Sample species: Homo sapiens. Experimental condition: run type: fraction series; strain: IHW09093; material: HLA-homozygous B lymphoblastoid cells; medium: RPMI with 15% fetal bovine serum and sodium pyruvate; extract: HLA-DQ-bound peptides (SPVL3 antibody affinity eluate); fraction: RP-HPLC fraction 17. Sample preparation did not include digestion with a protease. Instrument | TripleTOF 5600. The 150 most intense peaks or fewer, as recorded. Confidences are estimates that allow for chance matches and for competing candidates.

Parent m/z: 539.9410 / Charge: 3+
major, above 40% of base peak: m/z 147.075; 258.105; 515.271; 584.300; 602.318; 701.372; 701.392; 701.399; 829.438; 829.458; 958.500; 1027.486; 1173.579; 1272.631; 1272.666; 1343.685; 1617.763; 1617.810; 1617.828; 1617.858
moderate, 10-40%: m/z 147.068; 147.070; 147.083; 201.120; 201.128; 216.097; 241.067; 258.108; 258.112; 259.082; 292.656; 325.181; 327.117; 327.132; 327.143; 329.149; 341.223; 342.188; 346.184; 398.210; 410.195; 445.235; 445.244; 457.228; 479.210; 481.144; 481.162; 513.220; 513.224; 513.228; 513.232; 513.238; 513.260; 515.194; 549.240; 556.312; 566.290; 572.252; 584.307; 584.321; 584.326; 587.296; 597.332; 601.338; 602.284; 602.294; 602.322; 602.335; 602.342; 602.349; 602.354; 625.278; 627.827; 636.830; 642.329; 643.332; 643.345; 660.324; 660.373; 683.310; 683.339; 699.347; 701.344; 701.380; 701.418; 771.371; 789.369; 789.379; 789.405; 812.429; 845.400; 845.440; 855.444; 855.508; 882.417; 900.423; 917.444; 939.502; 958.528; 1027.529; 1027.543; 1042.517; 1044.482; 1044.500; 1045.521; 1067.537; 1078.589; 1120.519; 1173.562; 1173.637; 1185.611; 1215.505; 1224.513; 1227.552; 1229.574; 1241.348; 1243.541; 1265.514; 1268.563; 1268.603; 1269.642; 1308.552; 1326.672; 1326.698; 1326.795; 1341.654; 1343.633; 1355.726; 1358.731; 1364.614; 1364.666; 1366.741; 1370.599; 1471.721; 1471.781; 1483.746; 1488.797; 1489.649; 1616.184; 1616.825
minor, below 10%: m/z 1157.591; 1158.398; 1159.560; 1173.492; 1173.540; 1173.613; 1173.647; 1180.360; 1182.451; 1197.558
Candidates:
  KDALSSVQESQVAQQ (high, 99%)
Mass error: +0.4 ppm; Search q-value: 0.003; Taxon: Homo sapiens; Order taken from the database: K1-S5
Peak assignments: {"147.075": "y1", "258.108": "y2-NH3", "292.656": "b6-H2O 2+", "329.149": "y3-NH3", "342.188": "b7-H2O 2+", "346.184": "y3", "445.244": "y4", "515.271": "b5", "584.307": "b6-H2O", "587.296": "b11 2+", "602.318": "b6", "627.827": "b12-H2O 2+", "636.830": "b12 2+", "642.329": "y6-H2O", "660.324": "y6", "701.380": "b7", "771.371": "y7-H2O", "789.369": "y7", "812.429": "b8-NH3", "829.438": "b8", "900.423": "y8-NH3", "917.444": "y8", "958.500": "b9", "1027.486": "b10-H2O", "1045.521": "b10", "1173.562": "y11-NH3", "1173.579": "b11", "1272.631": "b12", "1326.672": "b13-NH3", "1343.685": "b13", "1471.721": "b14", "1617.810": "precursor"}